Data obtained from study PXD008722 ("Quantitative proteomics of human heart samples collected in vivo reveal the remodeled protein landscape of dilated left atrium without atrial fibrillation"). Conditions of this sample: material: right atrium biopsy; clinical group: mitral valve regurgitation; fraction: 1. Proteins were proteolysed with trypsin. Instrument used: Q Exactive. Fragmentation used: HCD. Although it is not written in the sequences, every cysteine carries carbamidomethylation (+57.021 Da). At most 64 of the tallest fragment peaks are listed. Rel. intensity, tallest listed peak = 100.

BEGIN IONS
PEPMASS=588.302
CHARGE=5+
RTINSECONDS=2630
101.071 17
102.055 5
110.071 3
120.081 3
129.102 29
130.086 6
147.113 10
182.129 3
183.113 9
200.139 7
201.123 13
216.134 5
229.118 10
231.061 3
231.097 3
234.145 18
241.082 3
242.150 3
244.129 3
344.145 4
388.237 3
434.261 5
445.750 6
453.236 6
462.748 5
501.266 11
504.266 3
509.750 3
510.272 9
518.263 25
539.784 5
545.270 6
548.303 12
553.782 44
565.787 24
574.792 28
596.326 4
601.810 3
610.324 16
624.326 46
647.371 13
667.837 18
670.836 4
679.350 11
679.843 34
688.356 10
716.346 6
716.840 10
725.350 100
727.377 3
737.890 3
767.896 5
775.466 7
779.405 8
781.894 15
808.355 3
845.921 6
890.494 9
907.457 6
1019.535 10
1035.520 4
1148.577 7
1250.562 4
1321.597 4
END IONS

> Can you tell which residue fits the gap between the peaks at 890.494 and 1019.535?
With a residue mass of 129.043, glutamate (E) matches the gap of 129.041.

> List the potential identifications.
KALQ[Deamidated]EAHQQALDDLQVEEDKVNSLSK [high, 85%]; alternatively KALQEAHQ[Deamidated]QALDDLQVEEDKVNSLSK [very low, 5%]
The site of the modification is ambiguous.

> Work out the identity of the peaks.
{"101.071": "immonium Q", "102.055": "immonium E", "110.071": "immonium H", "129.102": "y1-H2O", "130.086": "y1-NH3", "147.113": "y1", "182.129": "b2-H2O", "183.113": "b2-NH3", "200.139": "b2", "201.123": "int SL", "216.134": "y2-H2O", "229.118": "int LD", "231.061": "int DD", "234.145": "y2", "242.150": "int LQ", "244.129": "int DK", "344.145": "int LDD", "388.237": "y7(2+)", "434.261": "y4", "445.750": "y8(2+)", "501.266": "y9-H2O(2+)", "509.750": "b9-NH3(2+)", "510.272": "y9(2+)", "518.263": "b9(2+)", "545.270": "b10-NH3(2+)", "548.303": "y5", "553.782": "b10(2+)", "565.787": "y10-H2O(2+)", "574.792": "y10(2+)", "601.810": "b11-NH3(2+)", "610.324": "b11(2+)", "624.326": "y11(2+)", "647.371": "y6", "667.837": "b12(2+)", "679.350": "y12-H2O(2+)", "679.843": "y12-NH3(2+)", "688.356": "y12(2+)", "716.346": "b13-H2O(2+)", "716.840": "b13-NH3(2+)", "725.350": "b13(2+)", "775.466": "y7", "779.405": "b7", "781.894": "b14(2+)", "845.921": "b15(2+)", "890.494": "y8", "907.457": "b8", "1019.535": "y9", "1035.520": "b9", "1148.577": "y10"}

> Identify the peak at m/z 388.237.
At m/z 388.237 the ion is y7(2+), which denotes the last 7 residues (KVNSLSK), charge 2+.

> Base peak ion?
At m/z 725.350: b13(2+), corresponding to the first 13 residues (KALQEAHQQALDD), charge 2+.